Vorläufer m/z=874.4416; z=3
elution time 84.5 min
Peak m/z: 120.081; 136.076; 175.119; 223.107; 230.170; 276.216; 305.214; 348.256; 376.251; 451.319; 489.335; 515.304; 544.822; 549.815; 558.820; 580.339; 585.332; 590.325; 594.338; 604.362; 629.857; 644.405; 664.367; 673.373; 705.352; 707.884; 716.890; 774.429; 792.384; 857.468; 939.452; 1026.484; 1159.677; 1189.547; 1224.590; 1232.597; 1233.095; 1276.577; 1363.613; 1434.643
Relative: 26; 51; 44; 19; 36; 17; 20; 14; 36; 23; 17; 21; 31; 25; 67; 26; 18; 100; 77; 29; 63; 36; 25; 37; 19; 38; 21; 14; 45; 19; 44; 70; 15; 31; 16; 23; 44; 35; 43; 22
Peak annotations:
y1	175.119
y5	590.325
y6	705.352
y7	792.384
y8	939.452
y9	1026.484
y10	1189.547
y11	1276.577
y12	1363.613
y13	1434.643
b7²⁺	515.304
b8²⁺	558.820
b9²⁺	594.338
b10²⁺	629.857
b11²⁺	673.373
b12²⁺	716.890
b3-NH3	644.405
b8-H2O²⁺	549.815
b9-H2O²⁺	585.332
b11-H2O²⁺	664.367
b12-H2O²⁺	707.884
imm. F	120.081
imm. Y	136.076
intact tag	305.214
Peptide call: (tmtpro)-RLSPPSSSAASSYSFSDLNSTR (0.99)
Molecular formula: C105[13C]7H178N30[15N]2O40 | Precursor mass error: -0.9 ppm | Share of listed intensity explained: 72% | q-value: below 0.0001 | From protein: Emerin (EMD, P50402) | Stretches of unproven order: R1-S7, L18-T21

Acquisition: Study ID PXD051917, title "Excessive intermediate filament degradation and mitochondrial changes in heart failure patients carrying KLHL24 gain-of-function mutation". The analysed material came from Homo sapiens. Enzyme used for proteolysis: trypsin. Tandem mass spectra were obtained on Orbitrap Exploris 480 by means of HCD fragmentation.